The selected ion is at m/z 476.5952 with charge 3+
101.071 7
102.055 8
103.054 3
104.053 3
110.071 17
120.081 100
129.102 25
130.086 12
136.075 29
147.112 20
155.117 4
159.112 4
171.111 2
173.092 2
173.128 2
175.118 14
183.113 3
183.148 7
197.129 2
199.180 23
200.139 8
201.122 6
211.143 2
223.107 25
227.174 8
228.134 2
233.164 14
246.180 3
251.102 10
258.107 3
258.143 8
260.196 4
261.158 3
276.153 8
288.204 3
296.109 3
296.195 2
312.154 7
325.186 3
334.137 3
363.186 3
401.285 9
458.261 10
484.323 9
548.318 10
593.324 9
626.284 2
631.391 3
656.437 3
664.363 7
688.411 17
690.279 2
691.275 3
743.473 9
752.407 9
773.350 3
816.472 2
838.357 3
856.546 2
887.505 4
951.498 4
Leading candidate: IISYAQGFM(ox)LIR
Match probability: 99%
Modifications: oxidation on M9
Elemental formula: C66H106N16O17S
Monoisotopic mass: 1426.7643 Da
Error: -0.3 ppm
Share of listed intensity explained: 48%
Backbone bonds with an ion: 7 of 11
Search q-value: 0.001
Neutral mass: 1426.764 Da
Residues whose order the peaks leave open: S3-Y4, G7-M9
Explained peaks: {"175.118": "y1", "288.204": "y2", "401.285": "y3", "752.407": "y6", "951.498": "y8", "227.174": "b2", "548.318": "b5", "484.323": "y4-CH4SO", "631.391": "y5-CH4SO", "688.411": "y6-CH4SO", "816.472": "y7-CH4SO", "887.505": "y8-CH4SO", "296.195": "b3-H2O", "199.180": "a2", "101.071": "immonium Q", "104.053": "immonium M", "120.081": "immonium F", "136.075": "immonium Y"}

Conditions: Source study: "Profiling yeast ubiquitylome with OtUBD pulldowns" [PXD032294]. The sample under study is from Saccharomyces cerevisiae. The study tests an affinity resin built from a high-affinity ubiquitin-binding domain (OtUBD) for enriching ubiquitylated proteins from budding yeast lysates. One experiment compares OtUBD resin with a control resin under native and denaturing lysis. A second compares OtUBD-enriched ubiquitylomes of wild-type yeast with E3 ligase deletion strains (bre1Δ, pib1Δ) by label-free quantitation. The sample: material: whole cell lysate, affinity pulldown eluate; medium: YPD; time: mid-exponential phase. Digestion enzyme: trypsin. Mass spectrometer used: Q Exactive.